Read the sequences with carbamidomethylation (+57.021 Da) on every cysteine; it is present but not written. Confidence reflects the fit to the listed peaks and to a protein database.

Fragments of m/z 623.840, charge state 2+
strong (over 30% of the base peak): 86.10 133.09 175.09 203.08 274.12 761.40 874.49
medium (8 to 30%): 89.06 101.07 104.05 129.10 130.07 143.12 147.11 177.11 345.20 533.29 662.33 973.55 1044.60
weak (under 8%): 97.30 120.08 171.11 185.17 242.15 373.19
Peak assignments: 147.11: y_1 +K; 533.29: y_5; 662.33: y_6 +E; 761.40: y_7 +V; 874.49: y_8 +L; 973.55: y_9 +V; 1044.60: y_10 +A; 203.08: b_2 +MA; 274.12: b_3 +A; 373.19: b_4 +V; 129.10: y_1-H2O; 175.09: a_2; 345.20: a_4; 143.12: int. AV-CO; 171.11: int. AV; 242.15: int. AAV; 86.10: imm. L/I; 104.05: imm. M
Peptide call: MAAVLVETDAVK
Assignment confidence: 99%
Modifications: none
Chemical formula: C54H95N13O18S
Matched intensity: 82%
Protein's organism: Caulobacter vibrioides
Measured neutral mass: 1245.665 Da
Stretches of unproven order: M1-A2, T8-V11

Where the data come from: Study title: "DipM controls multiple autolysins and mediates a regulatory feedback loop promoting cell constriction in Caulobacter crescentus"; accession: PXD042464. Organism of origin: Caulobacter vibrioides. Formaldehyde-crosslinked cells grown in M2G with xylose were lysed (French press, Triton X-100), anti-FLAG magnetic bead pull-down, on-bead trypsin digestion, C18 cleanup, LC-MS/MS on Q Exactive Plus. Recorded for this sample: strain: NA1000 derivative; material: cells; extract: anti-FLAG co-immunoprecipitation after formaldehyde crosslinking. Enzymatic digestion was performed using trypsin. Fragmentation: HCD; instrument: Q Exactive Plus.